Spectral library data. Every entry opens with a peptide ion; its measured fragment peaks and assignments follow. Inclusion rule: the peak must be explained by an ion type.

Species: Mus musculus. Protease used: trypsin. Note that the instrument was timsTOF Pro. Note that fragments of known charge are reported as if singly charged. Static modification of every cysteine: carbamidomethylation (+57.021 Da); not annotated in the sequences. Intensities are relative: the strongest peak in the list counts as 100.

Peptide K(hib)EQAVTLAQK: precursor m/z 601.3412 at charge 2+
316.188 1.8 a2
344.182 2.6 b2
472.245 1.6 b3
592.832 1.5 parent-NH3++
659.408 3.0 y6
730.449 4.9 y7
743.386 1.0 b6
858.504 4.9 y8
987.547 2.9 y9
1201.676 100.0 parent
Reliability: highly likely

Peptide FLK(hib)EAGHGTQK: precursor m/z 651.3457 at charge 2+
233.166 1.0 a2
433.240 2.0 y4
475.291 3.4 b3
604.331 2.6 b4
627.323 5.8 y6
698.356 7.6 y7
809.386 2.4 y8-H2O
827.399 12.5 y8
869.456 1.2 b7
1023.523 1.2 y9-H2O
1041.533 19.0 y9
1154.618 5.2 y10
1301.684 100.0 parent
Reliability: highly likely

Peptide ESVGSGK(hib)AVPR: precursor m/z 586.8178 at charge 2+
272.171 16.8 y2
316.146 1.2 b3
355.157 1.7 b4-H2O
371.241 5.8 y3
373.175 1.3 b4
429.244 1.3 y8++
442.194 2.0 b5-H2O
442.277 9.5 y4
460.199 1.9 b5
499.216 1.2 b6-H2O
656.414 5.8 y5
713.348 6.4 b7-H2O
713.430 20.3 y6
731.361 2.8 b7
782.453 1.7 y7-H2O
784.383 10.8 b8-H2O
800.462 17.3 y7
802.397 4.5 b8
839.470 2.7 y8-H2O
857.484 50.9 y8
883.454 9.0 b9-H2O
901.466 7.5 b9
956.552 24.4 y9
1043.594 4.6 y10
1172.626 100.0 parent
Reliability: highly likely